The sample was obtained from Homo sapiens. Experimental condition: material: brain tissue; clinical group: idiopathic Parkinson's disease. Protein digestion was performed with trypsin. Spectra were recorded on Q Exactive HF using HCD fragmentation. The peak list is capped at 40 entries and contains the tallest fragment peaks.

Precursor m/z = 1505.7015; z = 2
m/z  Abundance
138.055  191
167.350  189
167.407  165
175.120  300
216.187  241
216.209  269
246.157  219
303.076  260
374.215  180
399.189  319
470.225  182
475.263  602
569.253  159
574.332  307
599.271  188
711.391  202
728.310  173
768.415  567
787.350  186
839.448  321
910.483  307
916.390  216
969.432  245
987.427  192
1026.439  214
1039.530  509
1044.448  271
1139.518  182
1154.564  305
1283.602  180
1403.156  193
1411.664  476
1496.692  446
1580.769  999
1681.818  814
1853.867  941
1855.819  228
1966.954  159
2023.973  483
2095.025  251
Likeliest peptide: STPTAEAEEAGIGDTPSLEDEAAGHVTQAR, high, 99%
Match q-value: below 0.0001 | Protein match: Isoform Tau-B of Microtubule-associated protein tau (MAPT, P10636-4) | Protein positions: 68-97
Peak identities: 1580.77 [y15], 1853.87 [y18], 1681.82 [y16], 475.26 [y4], 768.42 [y7], 1039.53 [y10], 2023.97 [y20], 1411.66 [y28(2+)], 1496.69 [precursor-18(2+)], 839.45 [y8], 399.19 [int PTAE], 910.48 [y9], 574.33 [y5], 1154.56 [y11], 175.12 [y1], 1044.45 [b11], 2095.03 [y21], 246.16 [y2], 916.39 [b9], 1026.44 [b11-18], 711.39 [y6], 1403.16 [y28-17(2+)], 987.43 [b10], 599.27 [int PTAEAE], 787.35 [b8], 470.23 [int PTAEA], 1139.52 [b12-18], 374.22 [y3], 1283.60 [y12], 1966.95 [y19], 569.25 [b6-18]